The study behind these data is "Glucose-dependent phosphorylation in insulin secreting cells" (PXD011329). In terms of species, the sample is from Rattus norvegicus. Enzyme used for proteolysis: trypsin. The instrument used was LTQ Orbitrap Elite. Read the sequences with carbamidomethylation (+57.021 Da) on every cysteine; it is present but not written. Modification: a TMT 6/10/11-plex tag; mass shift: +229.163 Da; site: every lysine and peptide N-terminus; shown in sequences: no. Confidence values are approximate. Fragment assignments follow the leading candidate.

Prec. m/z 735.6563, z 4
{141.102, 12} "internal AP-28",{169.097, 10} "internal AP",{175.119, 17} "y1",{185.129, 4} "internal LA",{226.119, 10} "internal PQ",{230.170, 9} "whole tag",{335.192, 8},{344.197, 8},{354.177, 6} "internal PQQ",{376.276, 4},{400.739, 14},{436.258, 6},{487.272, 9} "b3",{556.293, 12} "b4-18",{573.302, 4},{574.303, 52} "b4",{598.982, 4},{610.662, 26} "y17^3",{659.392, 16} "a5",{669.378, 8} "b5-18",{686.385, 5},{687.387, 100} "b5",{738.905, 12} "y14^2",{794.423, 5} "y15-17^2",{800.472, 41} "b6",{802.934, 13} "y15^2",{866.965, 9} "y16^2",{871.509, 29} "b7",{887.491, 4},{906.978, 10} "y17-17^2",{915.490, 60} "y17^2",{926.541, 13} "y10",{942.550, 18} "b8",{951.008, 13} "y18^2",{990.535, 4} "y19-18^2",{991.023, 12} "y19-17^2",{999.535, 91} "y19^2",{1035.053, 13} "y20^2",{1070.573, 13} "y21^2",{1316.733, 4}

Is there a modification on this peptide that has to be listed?
No, there is none to report.

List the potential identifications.
GAESILAAPAPQQHQERPGAVAIGSVR
Chance of being right: 99%

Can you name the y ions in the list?
y1, y10, y14, y15, y16, y17, y18, y19, y20 and y21.

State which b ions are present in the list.
b3, b4, b5, b6, b7 and b8.

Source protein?
Ataxin 2-like (Atxn2l, A0A0G2JYE0), residues 72 to 98; number of other genes with the same peptide: 1.

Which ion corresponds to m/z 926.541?
That peak, m/z 926.541, is y10: the last 10 residues (PGAVAIGSVR), charge 1+.